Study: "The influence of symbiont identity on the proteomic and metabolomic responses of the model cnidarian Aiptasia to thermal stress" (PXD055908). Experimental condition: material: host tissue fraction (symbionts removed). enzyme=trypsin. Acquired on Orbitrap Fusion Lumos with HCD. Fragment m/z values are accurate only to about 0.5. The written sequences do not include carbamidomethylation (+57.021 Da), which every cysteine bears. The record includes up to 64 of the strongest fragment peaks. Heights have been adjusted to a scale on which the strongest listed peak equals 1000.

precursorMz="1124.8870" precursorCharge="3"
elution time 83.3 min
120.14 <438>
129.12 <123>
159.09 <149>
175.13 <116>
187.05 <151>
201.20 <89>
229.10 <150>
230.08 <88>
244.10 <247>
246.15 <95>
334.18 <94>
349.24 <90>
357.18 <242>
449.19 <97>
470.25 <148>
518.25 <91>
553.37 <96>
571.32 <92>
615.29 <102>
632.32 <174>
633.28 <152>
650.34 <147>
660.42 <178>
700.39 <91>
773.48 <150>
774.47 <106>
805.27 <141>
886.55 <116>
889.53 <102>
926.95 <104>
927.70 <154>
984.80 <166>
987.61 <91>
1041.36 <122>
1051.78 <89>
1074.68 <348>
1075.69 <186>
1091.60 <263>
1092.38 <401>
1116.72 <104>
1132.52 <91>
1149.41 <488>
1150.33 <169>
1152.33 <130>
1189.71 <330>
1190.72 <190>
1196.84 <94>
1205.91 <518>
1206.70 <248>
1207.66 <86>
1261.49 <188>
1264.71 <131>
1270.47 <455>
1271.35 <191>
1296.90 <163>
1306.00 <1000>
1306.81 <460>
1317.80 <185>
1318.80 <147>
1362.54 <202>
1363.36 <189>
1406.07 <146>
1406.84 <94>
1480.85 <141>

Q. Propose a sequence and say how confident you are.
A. DAFDNSIAELDTLDEDKYKDSTLIMQLLR, probability 0.99

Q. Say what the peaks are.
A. 120.14 (F immonium), 159.09 (a2), 175.13 (y1), 187.05 (b2), 201.20 (y3^2+), 334.18 (b3), 449.19 (b4), 632.32 (b6-18), 650.34 (b6), 660.42 (y5), 773.48 (y6), 805.27 (y13^2+), 886.55 (y7), 926.95 (y15^2+), 984.80 (y16^2+), 987.61 (y8), 1041.36 (y17^2+), 1074.68 (y9), 1075.69 (y9 13C), 1091.60 (y18^2+), 1149.41 (y19^2+), 1189.71 (y10), 1190.72 (y10 13C), 1196.84 (y20-18^2+), 1205.91 (y20^2+), 1270.47 (y21^2+), 1296.90 (y22-18^2+), 1306.00 (y22^2+), 1317.80 (y11), 1318.80 (y11 13C), 1362.54 (y23^2+), 1406.07 (y24^2+), 1480.85 (y12)

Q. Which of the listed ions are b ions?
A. b2, b3, b4 and b6.

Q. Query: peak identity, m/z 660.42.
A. m/z 660.42: y5, the last 5 residues (MQLLR), charge 1+.

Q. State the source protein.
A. 14-3-3 domain-containing protein (A0A913XGI1), residues 197 to 225.

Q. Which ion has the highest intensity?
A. The ion observed at m/z 1306.00 is y22^2+. It represents the last 22 residues (AELDTLDEDKYKDSTLIMQLLR), charge 2+.